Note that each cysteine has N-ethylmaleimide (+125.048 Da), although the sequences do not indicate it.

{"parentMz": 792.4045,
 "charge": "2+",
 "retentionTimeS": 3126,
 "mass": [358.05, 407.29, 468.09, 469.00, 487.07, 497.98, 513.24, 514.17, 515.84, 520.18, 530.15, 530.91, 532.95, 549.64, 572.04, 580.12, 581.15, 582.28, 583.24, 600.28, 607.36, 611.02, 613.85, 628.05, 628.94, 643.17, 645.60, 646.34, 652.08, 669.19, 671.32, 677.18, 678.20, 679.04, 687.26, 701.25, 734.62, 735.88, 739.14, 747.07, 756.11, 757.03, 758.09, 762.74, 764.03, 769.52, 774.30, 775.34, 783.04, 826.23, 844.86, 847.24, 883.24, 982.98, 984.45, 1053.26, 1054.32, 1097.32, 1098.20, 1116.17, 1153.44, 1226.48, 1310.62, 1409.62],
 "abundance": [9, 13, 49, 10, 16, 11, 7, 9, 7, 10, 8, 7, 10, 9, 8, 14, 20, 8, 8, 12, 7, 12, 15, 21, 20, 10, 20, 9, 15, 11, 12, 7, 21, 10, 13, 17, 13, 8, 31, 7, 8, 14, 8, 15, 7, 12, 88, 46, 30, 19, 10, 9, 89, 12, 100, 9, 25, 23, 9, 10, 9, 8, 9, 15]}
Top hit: DLEELTGSSAIGHVR
Match confidence: 99%
Formula: C66H110N20O25
Error: -0.4 ppm
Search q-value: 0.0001
Measured neutral mass: 1582.794 Da
Peak assignments: b(3) (358.05), y(4) (468.09), b(4) (487.07), a(5) (572.04), y(5) (581.15), y(5) M+1 (582.28), b(5) (600.28), y(12)++ (613.85), y(6) (652.08), y(13)++ (678.20), b(6) (701.25), y(14)++ (734.62), y(7) (739.14), precursor-H2O++ (783.04), y(8) (826.23), y(9) (883.24), y(10) (984.45), y(11) (1097.32), y(11) M+1 (1098.20), b(11) (1116.17), y(12) (1226.48), b(13) (1310.62), b(14) (1409.62)

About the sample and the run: Protein cleavage by trypsin. The peptide ions were fragmented by CID; the mass spectrometer was Orbitrap Fusion Lumos. Low-resolution MS/MS; allow 0.5 m/z on fragment masses.